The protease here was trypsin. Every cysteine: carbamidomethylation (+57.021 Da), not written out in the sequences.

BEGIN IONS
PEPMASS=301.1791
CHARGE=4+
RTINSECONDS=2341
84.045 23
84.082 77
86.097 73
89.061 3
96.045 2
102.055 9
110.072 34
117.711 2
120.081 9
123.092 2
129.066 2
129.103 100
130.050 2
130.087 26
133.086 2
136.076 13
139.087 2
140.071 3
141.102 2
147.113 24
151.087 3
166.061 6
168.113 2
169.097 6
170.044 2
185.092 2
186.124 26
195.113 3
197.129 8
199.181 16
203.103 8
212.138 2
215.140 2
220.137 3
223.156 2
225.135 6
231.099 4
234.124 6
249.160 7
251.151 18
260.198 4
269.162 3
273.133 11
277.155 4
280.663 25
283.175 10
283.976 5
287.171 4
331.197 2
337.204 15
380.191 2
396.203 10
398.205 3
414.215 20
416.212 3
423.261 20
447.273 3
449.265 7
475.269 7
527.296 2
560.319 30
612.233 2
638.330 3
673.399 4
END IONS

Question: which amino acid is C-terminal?
Lysine (K).

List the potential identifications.
GKTELIHYIK
Estimated confidence: 99%

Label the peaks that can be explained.
- y1-H2O, 129.103
- imm. K-NH3, 84.082
- imm. L/I, 86.097
- imm. H, 110.072
- y4, 560.319
- b2, 186.124
- y1-NH3, 130.087
- y4 2+, 280.663
- y1, 147.113
- imm. E-H2O, 84.045
- y3, 423.261
- int(IHY), 414.215
- int(IH), 251.151
- y5 2+, 337.204
- imm. Y, 136.076
- imm. E, 102.055
- int(TE-CO), 203.103
- int(YI-CO), 249.160
- y7-H2O 2+, 449.265
- y5 3+, 225.135
- b2-NH3, 169.097
- int(TE), 231.099
- int(YI), 277.155
- y5, 673.399
- y2, 260.198
- b3, 287.171
- b4-H2O, 398.205
- b4, 416.212
- b3-H2O, 269.162
- b2-H2O, 168.113
- int(IH-CO), 223.156
- int(LIHY), 527.296

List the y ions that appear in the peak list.
y1, y2, y3, y4 and y5.

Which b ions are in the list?
b2, b3 and b4.

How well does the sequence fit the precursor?
Computed m/z 301.1789, giving +0.5 ppm error.